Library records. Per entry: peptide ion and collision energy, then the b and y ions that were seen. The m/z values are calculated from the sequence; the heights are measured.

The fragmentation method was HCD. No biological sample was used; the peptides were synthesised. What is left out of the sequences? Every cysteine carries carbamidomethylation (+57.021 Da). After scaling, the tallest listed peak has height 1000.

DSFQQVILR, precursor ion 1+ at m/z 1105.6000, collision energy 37
- 175.119,940 (y1+)
- 203.066,120 (b2+)
- 288.203,200 (y2+)
- 350.135,250 (b3+)
- 401.287,180 (y3+)
- 478.193,810 (b4+)
- 500.355,130 (y4+)
- 606.252,840 (b5+)
- 628.414,100 (y5+)
- 705.320,380 (b6+)
- 756.473,60 (y6+)
- 818.404,50 (b7+)
- 903.541,70 (y7+)
- 990.573,1000 (y8+)

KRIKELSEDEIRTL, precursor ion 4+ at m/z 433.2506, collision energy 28
- 132.102,510 (y1+)
- 233.150,50 (y2+)
- 328.866,50 (b8+++)
- 367.208,90 (b9+++)
- 384.758,100 (b6++)
- 389.251,920 (y3+)
- 410.223,80 (b10+++)
- 428.274,220 (b7++)
- 492.795,380 (b8++)
- 499.951,130 (b12+++)
- 502.335,900 (y4+)
- 533.634,90 (b13+++)
- 550.309,1000 (b9++)
- 614.830,540 (b10++)
- 631.377,300 (y5+)
- 746.404,90 (y6+)

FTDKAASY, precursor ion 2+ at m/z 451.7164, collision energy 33
- 182.081,1000 (y1+)
- 249.123,230 (b2+)
- 269.113,470 (y2+)
- 270.145,20 (y5++)
- 340.150,20 (y3+)
- 364.150,50 (b3+)
- 411.187,40 (y4+)
- 492.245,80 (b4+)
- 539.282,210 (y5+)
- 563.282,170 (b5+)
- 634.320,160 (b6+)
- 654.309,540 (y6+)
- 721.352,100 (b7+)
- 755.357,480 (y7+)

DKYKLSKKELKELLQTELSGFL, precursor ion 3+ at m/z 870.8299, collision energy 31
- 132.102,438 (y1+)
- 244.129,188 (b2+)
- 279.170,1000 (y2+)
- 336.192,125 (y3+)
- 407.193,250 (b3+)
- 423.224,188 (y4+)
- 535.287,125 (b4+)
- 536.308,125 (y5+)
- 648.372,188 (b5+)
- 681.411,62 (b11++)
- 735.404,125 (b6+)
- 802.475,312 (b13++)
- 859.017,438 (b14++)
- 863.499,125 (b7+)
- 923.046,500 (b15++)
- 973.570,312 (b16++)
- 1038.091,812 (b17++)
- 1038.601,562 (y18++)
- 1094.633,438 (b18++)
- 1102.649,62 (y19++)
- 1120.636,62 (b9+)
- 1138.149,375 (b19++)
- 1166.660,1000 (b20++)
- 1240.194,188 (b21++)

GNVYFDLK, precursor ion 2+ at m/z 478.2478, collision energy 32
- 136.074,250 (immonium Y)
- 147.113,230 (y1+)
- 172.072,1000 (b2+)
- 260.197,780 (y2+)
- 271.140,130 (b3+)
- 343.181,10 (y5++)
- 375.224,240 (y3+)
- 522.292,710 (y4+)
- 685.356,780 (y5+)
- 784.424,250 (y6+)

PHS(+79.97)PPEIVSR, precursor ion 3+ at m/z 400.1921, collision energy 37
- 175.119,970 (y1+)
- 235.119,880 (b2+)
- 262.151,490 (y2+)
- 361.219,1000 (y3+)
- 402.117,470 (b3+)
- 474.303,620 (y4+)
- 499.170,50 (b4+)
- 603.346,150 (y5+)
- 700.399,50 (y6+)
- 725.265,30 (b6+)

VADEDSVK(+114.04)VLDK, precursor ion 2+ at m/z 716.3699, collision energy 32
- 147.113,280 (y1+)
- 171.113,200 (b2+)
- 262.140,170 (y2+)
- 286.140,140 (b3+)
- 375.224,200 (y3+)
- 415.182,40 (b4+)
- 474.292,200 (y4+)
- 666.836,60 (y11++)
- 716.430,1000 (y5+)
- 815.499,140 (y6+)
- 902.531,180 (y7+)
- 1017.557,260 (y8+)
- 1146.600,90 (y9+)
- 1261.627,190 (y10+)
- 1332.664,70 (y11+)